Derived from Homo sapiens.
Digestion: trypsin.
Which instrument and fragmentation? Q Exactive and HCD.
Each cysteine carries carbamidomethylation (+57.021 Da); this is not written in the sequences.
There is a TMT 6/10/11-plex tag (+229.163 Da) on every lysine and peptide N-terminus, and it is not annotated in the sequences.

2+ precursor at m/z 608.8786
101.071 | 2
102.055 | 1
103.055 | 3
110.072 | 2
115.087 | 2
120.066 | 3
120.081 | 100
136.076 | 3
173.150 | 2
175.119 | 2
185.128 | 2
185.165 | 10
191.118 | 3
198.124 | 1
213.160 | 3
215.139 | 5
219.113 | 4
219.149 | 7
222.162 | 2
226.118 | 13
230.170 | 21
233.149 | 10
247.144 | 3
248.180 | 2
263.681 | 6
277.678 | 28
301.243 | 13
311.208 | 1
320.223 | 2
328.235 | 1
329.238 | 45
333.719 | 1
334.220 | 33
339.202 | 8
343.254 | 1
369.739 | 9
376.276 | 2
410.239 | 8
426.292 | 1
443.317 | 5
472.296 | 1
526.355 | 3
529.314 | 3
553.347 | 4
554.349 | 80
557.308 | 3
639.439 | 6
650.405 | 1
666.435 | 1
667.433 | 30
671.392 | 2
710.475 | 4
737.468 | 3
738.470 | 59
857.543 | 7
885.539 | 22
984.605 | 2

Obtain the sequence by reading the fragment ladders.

Since the precursor at m/z 608.8786 has charge 2+, its neutral mass is 1215.743 Da.

b series, N-terminal residue first, counted from a proton (1.007):
b1 329.238: +328.231 = V with the terminal +229.16
b2 426.292: +97.054 = P
b3 554.349: +128.057 = Q
b4 667.433: +113.084 = L/I
b5 738.470: +71.037 = A
b6 885.539: +147.069 = F
b7 984.605: +99.066 = V
MH+ less water exceeds the last b ion by 214.13, corresponding to maybe L/I + T; order not shown

These steps get as far as VPQLAFV<gap 214.13>, leaving the gaps open. Leu and Ile weigh the same, so both are written L.

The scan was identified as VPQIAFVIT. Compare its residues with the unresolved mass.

214.13 Da is IT, whose residues add up to 214.132.
Total: 1215.743 Da calculated, 1215.743 Da from the precursor.

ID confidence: very strong, 99%
Fragment ions: 101.071 Q immonium, 102.055 y1-H2O, 120.066 y1, 120.081 F immonium, 185.128 int(IA), 185.165 int(VI-CO), 191.118 int(AF-CO), 198.124 int(PQ-CO), 213.160 int(VI), 215.139 y2-H2O, 219.113 int(AF), 219.149 int(FV-CO), 226.118 int(PQ), 230.170 intact tag, 233.149 y2, 247.144 int(FV), 301.243 a1, 329.238 b1, 339.202 int(PQI), 410.239 int(PQIA), 426.292 b2, 526.355 a3, 554.349 b3, 557.308 int(PQIAF), 639.439 a4, 650.405 b4-NH3, 667.433 b4, 710.475 a5, 738.470 b5, 857.543 a6, 885.539 b6, 984.605 b7